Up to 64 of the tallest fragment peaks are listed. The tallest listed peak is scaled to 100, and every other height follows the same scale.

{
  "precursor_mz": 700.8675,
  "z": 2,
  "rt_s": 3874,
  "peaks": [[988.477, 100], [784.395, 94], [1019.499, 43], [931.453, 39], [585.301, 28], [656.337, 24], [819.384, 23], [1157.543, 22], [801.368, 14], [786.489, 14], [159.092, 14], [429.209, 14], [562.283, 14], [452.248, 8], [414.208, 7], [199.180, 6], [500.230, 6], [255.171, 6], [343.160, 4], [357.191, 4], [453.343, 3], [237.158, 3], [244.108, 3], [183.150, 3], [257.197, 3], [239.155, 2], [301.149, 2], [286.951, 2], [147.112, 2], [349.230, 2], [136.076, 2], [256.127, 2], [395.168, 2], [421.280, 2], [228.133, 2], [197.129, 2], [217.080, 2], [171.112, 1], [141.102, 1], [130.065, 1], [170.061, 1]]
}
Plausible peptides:
1. LLWGFGAAGVQD(-h2o)GK 0.85
2. other 0.15
Monoisotopic mass: 1399.7248 Da | Precursor mass error: -3.1 ppm | Share of listed intensity explained: 67% | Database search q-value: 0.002 | Species: Chlamydomonas reinhardtii | Measured neutral mass: 1399.720 Da
Marked peaks: {"y1": 147.112, "Imm-W": 159.092, "a2": 199.180, "VQ internal": 228.133, "WG internal": 244.108, "y3": 301.149, "LWG internal": 357.191, "y4": 429.209, "y6": 585.301, "y7": 656.337, "y9": 784.395, "y10": 931.453, "y11": 988.477, "y12-NH3": 1157.543}

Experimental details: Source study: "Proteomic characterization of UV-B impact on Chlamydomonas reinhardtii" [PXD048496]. Material from Chlamydomonas reinhardtii was analysed. Proteolysis was carried out with trypsin. The measurements were made on Q Exactive HF.